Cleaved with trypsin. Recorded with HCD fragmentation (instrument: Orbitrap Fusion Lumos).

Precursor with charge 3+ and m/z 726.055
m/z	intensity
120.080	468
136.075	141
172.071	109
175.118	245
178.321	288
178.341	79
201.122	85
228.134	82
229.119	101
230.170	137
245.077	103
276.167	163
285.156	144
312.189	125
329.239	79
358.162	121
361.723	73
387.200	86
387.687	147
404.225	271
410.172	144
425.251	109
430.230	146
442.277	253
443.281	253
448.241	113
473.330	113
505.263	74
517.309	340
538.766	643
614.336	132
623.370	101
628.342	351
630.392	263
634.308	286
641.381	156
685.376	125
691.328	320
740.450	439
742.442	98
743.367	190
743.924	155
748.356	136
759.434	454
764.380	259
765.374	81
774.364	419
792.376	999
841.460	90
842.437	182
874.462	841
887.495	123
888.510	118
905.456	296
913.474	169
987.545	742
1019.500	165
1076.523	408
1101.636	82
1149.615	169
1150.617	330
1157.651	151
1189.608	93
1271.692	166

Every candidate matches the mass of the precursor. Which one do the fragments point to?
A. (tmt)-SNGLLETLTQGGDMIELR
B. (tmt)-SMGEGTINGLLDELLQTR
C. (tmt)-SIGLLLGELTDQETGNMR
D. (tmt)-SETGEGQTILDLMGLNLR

Option: B; peptide: (tmt)-SMGEGTINGLLDELLQTR.

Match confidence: confident
Interpreted peaks: 172.071 int NG | 175.118 y(1) | 201.122 int LD-28 | 228.134 int IN | 229.119 int LD | 230.170 intact tag | 245.077 int DE | 276.167 y(2) | 285.156 int ING | 358.162 int LDE | 387.200 y(3)-17 | 404.225 y(3) | 430.230 b(2)-18 | 448.241 b(2) | 505.263 b(3) | 517.309 y(4) | 630.392 y(5) | 634.308 b(4) | 691.328 b(5) | 759.434 y(6) | 764.380 a(6) | 774.364 b(6)-18 | 792.376 b(6) | 874.462 y(7) | 905.456 b(7) | 987.545 y(8) | 1019.500 b(8) | 1076.523 b(9) | 1157.651 y(10) | 1189.608 b(10) | 1271.692 y(11)
Probable second peptide in the scan: (tmt)-VNPTVFFDIAVDGEPLGR (3+, m/z 725.73): 442.277 y(4) | 443.281 b(2) | 628.342 y(6) | 641.381 b(4) | 740.450 b(5) | 743.367 y(7) | 842.437 y(8) | 913.474 y(9) | 1149.615 b(8)